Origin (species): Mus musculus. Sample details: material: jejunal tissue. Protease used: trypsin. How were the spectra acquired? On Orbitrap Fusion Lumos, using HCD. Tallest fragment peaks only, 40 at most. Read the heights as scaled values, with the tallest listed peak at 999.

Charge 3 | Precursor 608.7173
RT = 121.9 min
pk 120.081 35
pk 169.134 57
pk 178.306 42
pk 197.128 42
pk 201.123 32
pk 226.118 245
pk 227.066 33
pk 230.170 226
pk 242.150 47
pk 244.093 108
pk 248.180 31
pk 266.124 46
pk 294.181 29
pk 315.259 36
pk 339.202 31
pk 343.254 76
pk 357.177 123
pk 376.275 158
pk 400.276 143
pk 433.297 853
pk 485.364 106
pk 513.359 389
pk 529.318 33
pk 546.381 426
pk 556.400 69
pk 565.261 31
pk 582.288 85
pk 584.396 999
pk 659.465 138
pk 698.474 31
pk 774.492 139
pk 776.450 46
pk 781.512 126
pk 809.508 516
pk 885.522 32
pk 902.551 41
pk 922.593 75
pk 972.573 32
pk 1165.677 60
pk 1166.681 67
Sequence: [TMT6plex]-LGIAPQIQDLLGK[TMT6plex] - 99%
Monoisotopic mass: 1823.1286 Da | Precursor error: +0.8 ppm | Share of listed intensity explained: 91% | Bond coverage: 11 of 12 | Protein match: Ras GTPase-activating-like protein IQGAP2 (Iqgap2, Q3UQ44) | Observed mass: 1823.130 Da
What each peak is:
pk 120.081 35 "unassigned"
pk 169.134 57 "unassigned"
pk 178.306 42 "unassigned"
pk 197.128 42 "unassigned"
pk 201.123 32 "unassigned"
pk 226.118 245 "internal-PQ"
pk 227.066 33 "unassigned"
pk 230.170 226 "cleaved tag"
pk 242.150 47 "internal-QI"
pk 244.093 108 "internal-QD"
pk 248.180 31 "unassigned"
pk 266.124 46 "unassigned"
pk 294.181 29 "unassigned"
pk 315.259 36 "a1"
pk 339.202 31 "internal-PQI"
pk 343.254 76 "b1"
pk 357.177 123 "internal-IQD"
pk 376.275 158 "y1"
pk 400.276 143 "b2"
pk 433.297 853 "y2"
pk 485.364 106 "a3"
pk 513.359 389 "b3"
pk 529.318 33 "unassigned"
pk 546.381 426 "y3"
pk 556.400 69 "a4"
pk 565.261 31 "unassigned"
pk 582.288 85 "internal-PQIQD"
pk 584.396 999 "b4"
pk 659.465 138 "y4"
pk 698.474 31 "unassigned"
pk 774.492 139 "y5"
pk 776.450 46 "unassigned"
pk 781.512 126 "a6"
pk 809.508 516 "b6"
pk 885.522 32 "y6-NH3"
pk 902.551 41 "y6"
pk 922.593 75 "b7"
pk 972.573 32 "unassigned"
pk 1165.677 60 "b9"
pk 1166.681 67 "b9+i"